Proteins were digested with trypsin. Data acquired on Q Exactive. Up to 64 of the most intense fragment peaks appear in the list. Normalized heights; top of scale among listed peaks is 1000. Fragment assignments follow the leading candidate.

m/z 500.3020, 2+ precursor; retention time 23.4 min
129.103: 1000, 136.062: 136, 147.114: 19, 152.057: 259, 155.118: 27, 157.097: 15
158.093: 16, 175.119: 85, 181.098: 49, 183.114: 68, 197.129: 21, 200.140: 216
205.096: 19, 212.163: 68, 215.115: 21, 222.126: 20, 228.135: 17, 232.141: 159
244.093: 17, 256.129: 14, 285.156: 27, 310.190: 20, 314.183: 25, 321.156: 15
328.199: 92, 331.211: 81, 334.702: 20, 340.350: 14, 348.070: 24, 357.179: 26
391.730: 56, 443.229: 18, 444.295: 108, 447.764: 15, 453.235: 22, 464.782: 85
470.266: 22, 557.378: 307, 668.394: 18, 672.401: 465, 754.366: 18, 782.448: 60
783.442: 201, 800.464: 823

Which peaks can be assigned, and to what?
y1 (175.119) | y2 (232.141) | y3 (331.211) | y4 (444.295) | y5 (557.378) | y6 (672.401) | y7 (800.464) | y8^2 (464.782) | b2 (200.140) | b3 (328.199) | b4 (443.229) | y1-NH3 (158.093) | y2-NH3 (215.115) | y3-NH3 (314.183) | y7-H2O (782.448) | y7-NH3 (783.442) | y7-H2O^2 (391.730) | b2-NH3 (183.114) | b3-H2O (310.190) | internal VG-CO (129.103) | internal VG (157.097) | internal QD (244.093) | internal QDL (357.179)

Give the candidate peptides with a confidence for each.
1. AKQDLLVGR - very high, 99%